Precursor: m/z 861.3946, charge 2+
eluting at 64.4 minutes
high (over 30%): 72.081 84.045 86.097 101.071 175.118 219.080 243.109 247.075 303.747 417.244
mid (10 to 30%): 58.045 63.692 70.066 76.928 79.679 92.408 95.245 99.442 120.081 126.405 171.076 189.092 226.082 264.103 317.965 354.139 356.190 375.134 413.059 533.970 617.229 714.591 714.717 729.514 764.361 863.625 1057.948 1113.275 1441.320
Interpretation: DMQNQLLDTMDLER
Confidence: 90%
Molecular formula: C69H116N20O27S2
Monoisotopic mass: 1720.7760 Da
Explained intensity: 41%
Source protein: Elongation factor 4 (lepA, A0A3F3HCZ3)
Protein positions: 47-60
Fragment assignments:
101.071 Imm-Q
219.080 a2
86.097 Imm-L/I
175.118 y1
247.075 b2
417.244 y3
84.045 Imm-E-H2O
375.134 b3
617.229 b5
764.361 y6
356.190 internal-NQL

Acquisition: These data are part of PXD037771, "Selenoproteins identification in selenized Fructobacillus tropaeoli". Sample source (organism): Fructobacillus tropaeoli. Sample conditions: strain: CRL 2034; material: cell-free extract; medium: MRSf; time: 24 h growth; extract: size-exclusion chromatography selenium peak fraction, trypsin digest. Protease used: trypsin. Spectra from Q Exactive HF, fragmentation method HCD.